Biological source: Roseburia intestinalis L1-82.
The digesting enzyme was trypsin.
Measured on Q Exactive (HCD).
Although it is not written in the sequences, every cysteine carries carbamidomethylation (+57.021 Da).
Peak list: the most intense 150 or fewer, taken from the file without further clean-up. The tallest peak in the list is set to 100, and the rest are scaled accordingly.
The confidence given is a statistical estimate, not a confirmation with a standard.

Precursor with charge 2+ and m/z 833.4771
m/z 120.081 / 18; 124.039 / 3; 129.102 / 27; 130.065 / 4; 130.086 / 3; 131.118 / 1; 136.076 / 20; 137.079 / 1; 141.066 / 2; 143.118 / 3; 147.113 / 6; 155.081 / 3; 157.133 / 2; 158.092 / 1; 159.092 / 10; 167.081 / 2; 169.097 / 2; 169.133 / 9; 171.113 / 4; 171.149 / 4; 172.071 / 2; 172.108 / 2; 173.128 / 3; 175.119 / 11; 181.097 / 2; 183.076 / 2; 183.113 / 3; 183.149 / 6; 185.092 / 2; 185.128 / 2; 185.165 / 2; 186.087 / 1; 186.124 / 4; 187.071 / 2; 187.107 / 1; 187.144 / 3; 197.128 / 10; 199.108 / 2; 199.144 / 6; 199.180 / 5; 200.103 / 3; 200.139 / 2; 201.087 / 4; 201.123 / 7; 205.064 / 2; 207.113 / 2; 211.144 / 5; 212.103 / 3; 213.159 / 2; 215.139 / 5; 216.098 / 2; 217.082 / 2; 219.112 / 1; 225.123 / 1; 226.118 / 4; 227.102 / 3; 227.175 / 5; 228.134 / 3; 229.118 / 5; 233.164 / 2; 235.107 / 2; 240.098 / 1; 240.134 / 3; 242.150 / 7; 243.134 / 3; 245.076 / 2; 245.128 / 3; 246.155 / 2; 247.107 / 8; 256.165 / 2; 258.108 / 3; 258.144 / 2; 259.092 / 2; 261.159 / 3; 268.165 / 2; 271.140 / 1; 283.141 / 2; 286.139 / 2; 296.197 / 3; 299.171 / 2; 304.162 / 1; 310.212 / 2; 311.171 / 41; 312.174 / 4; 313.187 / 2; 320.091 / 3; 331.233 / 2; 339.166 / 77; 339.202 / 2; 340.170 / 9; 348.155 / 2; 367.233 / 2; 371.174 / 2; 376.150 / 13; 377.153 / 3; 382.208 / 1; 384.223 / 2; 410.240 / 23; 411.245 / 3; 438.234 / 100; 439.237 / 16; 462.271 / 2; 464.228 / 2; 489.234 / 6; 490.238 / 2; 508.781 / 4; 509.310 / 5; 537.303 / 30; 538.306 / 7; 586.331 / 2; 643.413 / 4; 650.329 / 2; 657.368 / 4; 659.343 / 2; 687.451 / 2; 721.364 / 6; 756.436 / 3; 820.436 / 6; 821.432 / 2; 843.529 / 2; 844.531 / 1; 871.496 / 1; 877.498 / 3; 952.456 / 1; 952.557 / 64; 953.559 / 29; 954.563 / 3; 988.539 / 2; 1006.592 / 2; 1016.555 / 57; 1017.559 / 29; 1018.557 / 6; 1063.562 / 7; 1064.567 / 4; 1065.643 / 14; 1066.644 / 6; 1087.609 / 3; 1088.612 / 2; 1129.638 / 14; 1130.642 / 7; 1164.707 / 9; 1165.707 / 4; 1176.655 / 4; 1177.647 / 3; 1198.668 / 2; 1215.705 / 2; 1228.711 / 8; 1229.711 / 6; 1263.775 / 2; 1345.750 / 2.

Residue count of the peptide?
The peptide has 17 residues.

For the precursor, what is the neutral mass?
1664.940 Da, the result of (m/z minus 1.00728) times 2.

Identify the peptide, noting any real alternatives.
1. [Gln->pyro-Glu]-QAGVVVIPVVASVAM[Oxidation]AR 99%

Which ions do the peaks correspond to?
- a2, 155.081
- y1-NH3, 158.092
- y1, 175.119
- b2, 183.076
- a3, 212.103
- AGV internal, 228.134
- b3, 240.098
- VAS-H2O internal, 240.134
- y2, 246.155
- GVV internal, 256.165
- VAS internal, 258.144
- PVV internal, 296.197
- VIP internal, 310.212
- a4, 311.171
- a4 M+1, 312.174
- b4, 339.166
- b4 M+1, 340.170
- PVVA internal, 367.233
- a5, 410.240
- a5 M+1, 411.245
- b5, 438.234
- b5 M+1, 439.237
- y4, 464.228
- y10(2+), 508.781
- a6, 509.310
- b6, 537.303
- b6 M+1, 538.306
- y6-CH4SO, 586.331
- y6, 650.329
- y7-CH4SO, 657.368
- y7, 721.364
- y8-CH4SO, 756.436
- y8, 820.436
- y8 M+1, 821.432
- y10-CH4SO, 952.557
- y10-CH4SO M+1, 953.559
- y10-CH4SO M+2, 954.563
- y10, 1016.555
- y10 M+1, 1017.559
- y10 M+2, 1018.557
- y11-CH4SO, 1065.643
- y11-CH4SO M+1, 1066.644
- y11, 1129.638
- y11 M+1, 1130.642
- y12-CH4SO, 1164.707
- y12-CH4SO M+1, 1165.707
- y12, 1228.711
- y12 M+1, 1229.711
- y13-CH4SO, 1263.775

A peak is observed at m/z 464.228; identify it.
The peak at m/z 464.228 is y4: the last 4 residues (AMAR), charge 1+.

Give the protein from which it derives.
Probable nitronate monooxygenase (RIL182_00326, C7G5L2), residues 108 to 124.

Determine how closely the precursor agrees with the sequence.
By calculation the m/z is 833.4715, which means an error of +6.8 ppm.